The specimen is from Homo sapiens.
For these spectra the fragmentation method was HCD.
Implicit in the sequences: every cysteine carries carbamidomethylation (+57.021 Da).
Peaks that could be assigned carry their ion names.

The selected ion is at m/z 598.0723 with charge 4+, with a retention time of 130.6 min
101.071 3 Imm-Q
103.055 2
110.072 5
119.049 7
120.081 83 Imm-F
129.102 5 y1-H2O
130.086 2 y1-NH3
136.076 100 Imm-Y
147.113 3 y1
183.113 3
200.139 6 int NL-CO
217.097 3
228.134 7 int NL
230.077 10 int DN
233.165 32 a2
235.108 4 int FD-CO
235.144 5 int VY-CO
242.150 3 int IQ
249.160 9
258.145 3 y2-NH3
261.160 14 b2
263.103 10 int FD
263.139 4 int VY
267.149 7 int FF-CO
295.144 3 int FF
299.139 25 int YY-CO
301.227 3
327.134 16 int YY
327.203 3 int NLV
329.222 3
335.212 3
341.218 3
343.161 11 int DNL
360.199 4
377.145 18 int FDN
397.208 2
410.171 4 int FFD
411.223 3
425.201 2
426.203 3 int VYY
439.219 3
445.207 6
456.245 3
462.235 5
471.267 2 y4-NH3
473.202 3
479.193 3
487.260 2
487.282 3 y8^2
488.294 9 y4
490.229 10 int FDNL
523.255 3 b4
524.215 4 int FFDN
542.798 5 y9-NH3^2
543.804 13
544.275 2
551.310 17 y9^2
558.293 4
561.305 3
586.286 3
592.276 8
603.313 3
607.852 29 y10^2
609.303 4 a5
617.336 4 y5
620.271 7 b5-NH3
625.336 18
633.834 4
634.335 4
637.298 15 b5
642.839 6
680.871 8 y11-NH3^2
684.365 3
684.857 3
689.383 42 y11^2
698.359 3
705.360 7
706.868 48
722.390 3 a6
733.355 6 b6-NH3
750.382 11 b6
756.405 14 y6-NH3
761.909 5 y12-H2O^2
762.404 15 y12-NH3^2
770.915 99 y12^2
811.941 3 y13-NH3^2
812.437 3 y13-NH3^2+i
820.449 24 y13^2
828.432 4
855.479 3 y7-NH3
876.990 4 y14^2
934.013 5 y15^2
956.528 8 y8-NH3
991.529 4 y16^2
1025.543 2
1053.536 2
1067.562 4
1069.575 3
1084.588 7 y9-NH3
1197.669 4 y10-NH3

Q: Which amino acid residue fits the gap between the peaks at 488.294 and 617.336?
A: Gap 129.042: glutamate (E), residue mass 129.043.

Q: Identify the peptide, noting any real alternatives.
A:
  LFFDNLVYYIQTVREGRQK (99%)

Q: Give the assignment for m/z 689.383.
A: The ion y11^2 gives the peak at m/z 689.383; it corresponds to the last 11 residues (YIQTVREGRQK), charge 2+.

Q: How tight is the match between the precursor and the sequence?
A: The theoretical value, m/z 598.0720, yields a relative error of +0.5 ppm.